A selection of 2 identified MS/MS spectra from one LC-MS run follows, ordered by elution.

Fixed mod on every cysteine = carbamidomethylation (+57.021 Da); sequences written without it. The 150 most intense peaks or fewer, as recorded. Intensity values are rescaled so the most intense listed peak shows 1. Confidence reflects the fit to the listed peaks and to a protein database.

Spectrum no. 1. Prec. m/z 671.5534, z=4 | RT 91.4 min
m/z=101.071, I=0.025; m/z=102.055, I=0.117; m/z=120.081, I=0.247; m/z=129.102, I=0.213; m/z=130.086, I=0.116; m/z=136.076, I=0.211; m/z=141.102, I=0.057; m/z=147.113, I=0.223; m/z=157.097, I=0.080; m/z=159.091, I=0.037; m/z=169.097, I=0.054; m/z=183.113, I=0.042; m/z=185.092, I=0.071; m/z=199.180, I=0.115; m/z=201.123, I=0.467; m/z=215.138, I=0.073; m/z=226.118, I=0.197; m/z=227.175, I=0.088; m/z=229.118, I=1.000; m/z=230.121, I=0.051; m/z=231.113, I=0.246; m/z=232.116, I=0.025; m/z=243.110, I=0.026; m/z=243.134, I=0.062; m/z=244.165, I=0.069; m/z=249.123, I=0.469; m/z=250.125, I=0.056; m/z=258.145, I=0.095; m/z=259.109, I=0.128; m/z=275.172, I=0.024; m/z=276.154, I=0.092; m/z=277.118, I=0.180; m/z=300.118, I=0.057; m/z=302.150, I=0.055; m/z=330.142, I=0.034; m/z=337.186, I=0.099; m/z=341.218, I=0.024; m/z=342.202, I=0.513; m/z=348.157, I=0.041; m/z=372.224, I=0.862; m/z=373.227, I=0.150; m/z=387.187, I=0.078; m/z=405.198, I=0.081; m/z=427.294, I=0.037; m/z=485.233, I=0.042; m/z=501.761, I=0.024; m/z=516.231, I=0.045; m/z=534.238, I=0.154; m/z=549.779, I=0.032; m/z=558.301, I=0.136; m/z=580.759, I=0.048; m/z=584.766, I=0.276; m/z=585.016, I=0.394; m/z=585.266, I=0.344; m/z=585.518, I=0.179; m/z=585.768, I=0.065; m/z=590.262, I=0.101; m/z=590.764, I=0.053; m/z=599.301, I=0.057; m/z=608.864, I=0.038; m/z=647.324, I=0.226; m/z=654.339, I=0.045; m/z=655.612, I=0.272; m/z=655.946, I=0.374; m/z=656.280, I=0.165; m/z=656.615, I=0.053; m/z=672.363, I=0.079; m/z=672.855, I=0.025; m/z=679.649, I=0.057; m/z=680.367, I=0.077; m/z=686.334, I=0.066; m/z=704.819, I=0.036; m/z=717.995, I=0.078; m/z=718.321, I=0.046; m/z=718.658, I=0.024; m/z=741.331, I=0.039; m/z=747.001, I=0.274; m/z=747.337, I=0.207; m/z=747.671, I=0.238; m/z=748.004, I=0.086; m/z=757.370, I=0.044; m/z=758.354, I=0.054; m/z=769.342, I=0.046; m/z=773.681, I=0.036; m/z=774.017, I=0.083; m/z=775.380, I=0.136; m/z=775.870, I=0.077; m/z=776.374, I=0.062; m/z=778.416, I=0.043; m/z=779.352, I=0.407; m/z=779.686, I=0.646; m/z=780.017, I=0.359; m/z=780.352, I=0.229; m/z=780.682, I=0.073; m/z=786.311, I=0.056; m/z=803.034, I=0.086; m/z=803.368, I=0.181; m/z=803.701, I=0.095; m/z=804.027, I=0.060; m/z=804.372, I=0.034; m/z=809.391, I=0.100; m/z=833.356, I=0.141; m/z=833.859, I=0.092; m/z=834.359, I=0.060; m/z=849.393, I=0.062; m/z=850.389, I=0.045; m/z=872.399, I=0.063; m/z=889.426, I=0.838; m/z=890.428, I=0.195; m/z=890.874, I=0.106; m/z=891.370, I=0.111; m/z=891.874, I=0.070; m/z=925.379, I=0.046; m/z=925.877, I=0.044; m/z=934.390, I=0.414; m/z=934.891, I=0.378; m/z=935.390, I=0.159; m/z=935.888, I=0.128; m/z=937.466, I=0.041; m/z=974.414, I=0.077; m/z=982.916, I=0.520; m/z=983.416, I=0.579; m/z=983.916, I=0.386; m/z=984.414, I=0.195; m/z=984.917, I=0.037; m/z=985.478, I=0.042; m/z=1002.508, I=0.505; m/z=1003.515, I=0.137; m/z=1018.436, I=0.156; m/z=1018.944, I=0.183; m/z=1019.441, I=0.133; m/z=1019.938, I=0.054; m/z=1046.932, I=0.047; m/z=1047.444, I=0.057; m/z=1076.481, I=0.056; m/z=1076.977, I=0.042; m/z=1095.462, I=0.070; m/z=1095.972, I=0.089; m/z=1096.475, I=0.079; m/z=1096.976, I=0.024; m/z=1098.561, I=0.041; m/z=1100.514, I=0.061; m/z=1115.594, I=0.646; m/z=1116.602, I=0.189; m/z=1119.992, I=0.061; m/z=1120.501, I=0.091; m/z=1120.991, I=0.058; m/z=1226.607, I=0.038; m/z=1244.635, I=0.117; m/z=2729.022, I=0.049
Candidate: EFAPSDEELDSYRRGEEWDPQK
How sure: 90%
Annotated peaks:
101.07  Imm-Q
102.06  a1
120.08  Imm-F
129.10  y1-H2O
130.09  y1-NH3
136.08  Imm-Y
147.11  y1
159.09  Imm-W
249.12  a2
250.13  a2 M+1
258.15  y2-NH3
259.11  b2-H2O
275.17  y2
277.12  b2
300.12  internal PSD
330.14  b3-H2O
348.16  b3
372.22  y3
373.23  y3 M+1
584.77  y19 4+
585.02  y19 4+ M+1
585.27  y19 4+ M+2
585.52  y19 4+ M+3
679.65  y16 3+
718.00  y17 3+
747.00  y18 3+
747.34  y18 3+ M+1
747.67  y18 3+ M+2
748.00  y18 3+ M+3
775.87  y12 2+
776.37  y12 2+ M+1
779.35  y19 3+
779.69  y19 3+ M+1
780.02  y19 3+ M+2
780.35  y19 3+ M+3
803.03  y20 3+
803.37  y20 3+ M+1
803.70  y20 3+ M+2
1018.44  b9
1019.44  b9 M+1
1076.48  y17 2+
1076.98  y17 2+ M+1
1119.99  y18 2+
1120.50  y18 2+ M+1

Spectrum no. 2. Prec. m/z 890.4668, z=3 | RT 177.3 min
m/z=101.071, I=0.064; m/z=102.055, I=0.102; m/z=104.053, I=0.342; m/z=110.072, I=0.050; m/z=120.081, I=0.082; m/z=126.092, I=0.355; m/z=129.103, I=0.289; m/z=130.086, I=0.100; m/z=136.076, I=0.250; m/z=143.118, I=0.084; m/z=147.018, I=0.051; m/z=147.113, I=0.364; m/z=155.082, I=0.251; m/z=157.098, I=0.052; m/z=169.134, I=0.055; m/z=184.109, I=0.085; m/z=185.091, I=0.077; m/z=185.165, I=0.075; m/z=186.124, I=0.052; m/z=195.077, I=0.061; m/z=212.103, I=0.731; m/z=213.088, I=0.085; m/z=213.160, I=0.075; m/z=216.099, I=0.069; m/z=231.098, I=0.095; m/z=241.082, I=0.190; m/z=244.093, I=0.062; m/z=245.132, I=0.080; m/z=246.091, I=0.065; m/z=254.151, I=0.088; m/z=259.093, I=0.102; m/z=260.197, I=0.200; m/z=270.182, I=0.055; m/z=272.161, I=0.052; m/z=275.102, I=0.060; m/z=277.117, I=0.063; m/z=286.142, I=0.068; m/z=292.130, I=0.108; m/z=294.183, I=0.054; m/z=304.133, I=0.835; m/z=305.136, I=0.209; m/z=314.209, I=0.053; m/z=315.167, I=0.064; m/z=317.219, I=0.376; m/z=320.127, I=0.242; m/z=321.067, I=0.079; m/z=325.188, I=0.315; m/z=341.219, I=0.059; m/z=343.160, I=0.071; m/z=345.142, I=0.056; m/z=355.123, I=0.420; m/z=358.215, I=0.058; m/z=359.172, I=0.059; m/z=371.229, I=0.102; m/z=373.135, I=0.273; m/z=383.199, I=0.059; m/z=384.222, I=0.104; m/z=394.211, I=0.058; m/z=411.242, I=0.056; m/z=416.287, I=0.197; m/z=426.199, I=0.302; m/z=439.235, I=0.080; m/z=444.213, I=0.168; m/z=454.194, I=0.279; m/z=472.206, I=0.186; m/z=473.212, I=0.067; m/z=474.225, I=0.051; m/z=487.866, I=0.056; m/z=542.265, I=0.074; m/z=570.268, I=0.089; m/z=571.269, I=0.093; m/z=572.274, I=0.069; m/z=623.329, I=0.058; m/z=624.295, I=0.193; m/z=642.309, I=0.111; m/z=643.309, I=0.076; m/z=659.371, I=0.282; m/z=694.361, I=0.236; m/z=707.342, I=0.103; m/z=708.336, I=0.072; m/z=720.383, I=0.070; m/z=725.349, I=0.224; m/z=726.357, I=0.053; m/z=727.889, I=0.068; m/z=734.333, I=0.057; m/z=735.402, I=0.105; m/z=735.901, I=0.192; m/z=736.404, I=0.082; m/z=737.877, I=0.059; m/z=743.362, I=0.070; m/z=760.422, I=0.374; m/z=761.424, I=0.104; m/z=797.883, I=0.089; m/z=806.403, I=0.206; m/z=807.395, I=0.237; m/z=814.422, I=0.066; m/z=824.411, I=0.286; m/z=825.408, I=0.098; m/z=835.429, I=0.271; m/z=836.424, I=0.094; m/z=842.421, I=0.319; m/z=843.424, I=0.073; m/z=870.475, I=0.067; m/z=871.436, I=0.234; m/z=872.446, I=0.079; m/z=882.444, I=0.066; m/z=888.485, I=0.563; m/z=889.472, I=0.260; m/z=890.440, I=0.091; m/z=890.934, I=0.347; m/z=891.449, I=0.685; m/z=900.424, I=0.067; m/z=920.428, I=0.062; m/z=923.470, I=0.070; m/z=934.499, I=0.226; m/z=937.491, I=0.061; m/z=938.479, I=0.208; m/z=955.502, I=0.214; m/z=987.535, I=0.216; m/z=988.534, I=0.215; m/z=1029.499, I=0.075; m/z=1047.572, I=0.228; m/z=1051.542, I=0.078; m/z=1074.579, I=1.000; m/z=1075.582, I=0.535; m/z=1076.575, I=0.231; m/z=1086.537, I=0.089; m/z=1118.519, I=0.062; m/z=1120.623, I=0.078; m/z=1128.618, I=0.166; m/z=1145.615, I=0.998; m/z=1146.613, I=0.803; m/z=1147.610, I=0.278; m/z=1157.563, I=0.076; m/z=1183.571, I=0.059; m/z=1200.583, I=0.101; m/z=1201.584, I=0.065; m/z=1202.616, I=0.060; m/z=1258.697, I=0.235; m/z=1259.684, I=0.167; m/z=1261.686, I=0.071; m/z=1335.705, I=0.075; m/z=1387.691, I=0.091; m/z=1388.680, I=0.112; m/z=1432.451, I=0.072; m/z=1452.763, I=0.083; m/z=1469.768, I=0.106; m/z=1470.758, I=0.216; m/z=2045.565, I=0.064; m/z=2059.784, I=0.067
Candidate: EENVK[Acetyl]TVLMNPNIASVQTNEVGLK
How sure: 99%
Annotated peaks:
101.07  Imm-Q
102.06  a1
104.05  Imm-M
126.09  Imm-K(ac)-NH3
129.10  y1-H2O
130.09  y1-NH3
143.12  Imm-K(ac)
147.11  y1
157.10  internal VG
184.11  internal NP-CO
185.17  internal VL-CO
212.10  internal NP
213.16  internal VL
216.10  internal TN
231.10  a2
241.08  b2-H2O
244.09  internal EN
245.13  internal LM
246.09  internal MN
254.15  internal K[Acetyl]T-H2O
259.09  b2
260.20  y2
270.18  internal VK[Acetyl]
272.16  internal K[Acetyl]T
286.14  internal EVG
314.21  internal TVL
315.17  internal SVQ
317.22  y3
325.19  internal PNI
343.16  internal ENV
345.14  a3
355.12  b3-H2O
359.17  internal LMN
371.23  internal VK[Acetyl]T
373.14  b3
384.22  internal NVK[Acetyl]
416.29  y4
454.19  b4-H2O
472.21  b4
473.21  b4 M+1
624.30  b5-H2O
642.31  b5
643.31  b5 M+1
659.37  y6
725.35  b6-H2O
726.36  b6-H2O M+1
735.40  y14 2+
743.36  b6
760.42  y7
761.42  y7 M+1
824.41  b7-H2O
825.41  b7-H2O M+1
842.42  b7
843.42  b7 M+1
870.48  y8-H2O
882.44  b16-H2O 2+
888.49  y8
937.49  b8-H2O
938.48  b8-NH3
955.50  b8
987.54  y9
988.53  y9 M+1
1074.58  y10
1075.58  y10 M+1
1086.54  b9
1145.62  y11
1146.61  y11 M+1
1147.61  y11 M+2
1183.57  b10-NH3
1200.58  b10
1201.58  b10 M+1
1258.70  y12
1452.76  y14-NH3

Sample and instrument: Material from Homo sapiens was analysed. Sample details: method: Q Exactive, LC-MS/MS. Protease: trypsin. Acquired with HCD fragmentation.